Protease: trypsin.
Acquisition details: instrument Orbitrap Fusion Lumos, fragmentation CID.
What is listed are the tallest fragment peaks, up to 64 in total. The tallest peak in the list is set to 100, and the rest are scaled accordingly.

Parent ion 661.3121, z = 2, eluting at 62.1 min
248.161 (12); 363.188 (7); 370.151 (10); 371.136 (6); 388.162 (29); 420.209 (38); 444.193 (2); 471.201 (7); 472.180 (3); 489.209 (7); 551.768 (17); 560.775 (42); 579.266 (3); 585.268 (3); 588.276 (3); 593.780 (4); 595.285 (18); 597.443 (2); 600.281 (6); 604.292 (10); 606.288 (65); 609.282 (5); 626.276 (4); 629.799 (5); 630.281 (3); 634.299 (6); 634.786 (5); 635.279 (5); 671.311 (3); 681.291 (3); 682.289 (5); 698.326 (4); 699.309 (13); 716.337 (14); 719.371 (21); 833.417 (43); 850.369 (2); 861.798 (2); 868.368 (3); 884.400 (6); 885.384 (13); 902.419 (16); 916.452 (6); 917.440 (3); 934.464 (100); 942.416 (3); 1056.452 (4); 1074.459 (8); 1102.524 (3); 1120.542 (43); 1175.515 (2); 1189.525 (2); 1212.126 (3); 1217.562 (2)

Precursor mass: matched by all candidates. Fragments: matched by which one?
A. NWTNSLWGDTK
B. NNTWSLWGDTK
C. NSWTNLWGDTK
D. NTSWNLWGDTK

Option C, NSWTNLWGDTK.

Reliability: 0.99
Interpreted peaks: 248.161 y2; 363.188 y3; 370.151 b3-H2O; 371.136 b3-NH3; 388.162 b3; 420.209 y4; 471.201 b4-H2O; 472.180 b4-NH3; 489.209 b4; 551.768 y9-H2O 2+; 560.775 y9 2+; 588.276 y5-H2O; 595.285 y10-H2O 2+; 604.292 y10 2+; 606.288 y5; 698.326 b6-H2O; 699.309 b6-NH3; 716.337 b6; 719.371 y6; 833.417 y7; 884.400 b7-H2O; 885.384 b7-NH3; 902.419 b7; 916.452 y8-H2O; 917.440 y8-NH3; 934.464 y8; 942.416 b8-NH3; 1056.452 b9-H2O; 1074.459 b9; 1102.524 y9-H2O; 1120.542 y9; 1175.515 b10